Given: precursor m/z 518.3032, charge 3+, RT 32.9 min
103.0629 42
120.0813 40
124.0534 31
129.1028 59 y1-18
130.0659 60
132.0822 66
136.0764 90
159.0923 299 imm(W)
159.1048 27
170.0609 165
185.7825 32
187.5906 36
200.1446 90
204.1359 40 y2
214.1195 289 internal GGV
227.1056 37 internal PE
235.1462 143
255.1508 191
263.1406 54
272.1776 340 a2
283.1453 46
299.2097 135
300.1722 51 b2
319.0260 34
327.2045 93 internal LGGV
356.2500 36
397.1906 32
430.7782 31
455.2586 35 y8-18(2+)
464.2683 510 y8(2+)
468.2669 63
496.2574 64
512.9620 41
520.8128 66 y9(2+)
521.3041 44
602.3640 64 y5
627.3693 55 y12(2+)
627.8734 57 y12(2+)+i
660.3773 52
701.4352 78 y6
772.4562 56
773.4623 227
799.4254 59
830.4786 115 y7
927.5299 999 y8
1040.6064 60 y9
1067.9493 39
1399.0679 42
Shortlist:
  WLGGVIPEVLREGK | 0.99
Chemical formula: C72H117N19O19
Monoisotopic mass: 1551.8773 Da
Precursor mass error: +6.7 ppm
Explained intensity: 61%
Backbone bonds with an ion: 7 of 13
Protein: Arginine--tRNA ligase (argS, A0A8S0W6D8)
Protein's organism: Acididesulfobacillus acetoxydans
Measured neutral mass: 1551.888 Da

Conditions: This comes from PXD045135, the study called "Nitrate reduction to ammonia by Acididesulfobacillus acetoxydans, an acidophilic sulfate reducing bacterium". Biological source: Acididesulfobacillus acetoxydans. The sample: strain: DSM 29876; material: cells; medium: anoxic basal medium with glycerol and yeast extract; time: mid-exponential phase; treatment: nitrate as electron acceptor (20 mM nitrate). The proteins were cleaved with trypsin. Fragment spectra were generated by HCD and measured on Orbitrap Exploris 480.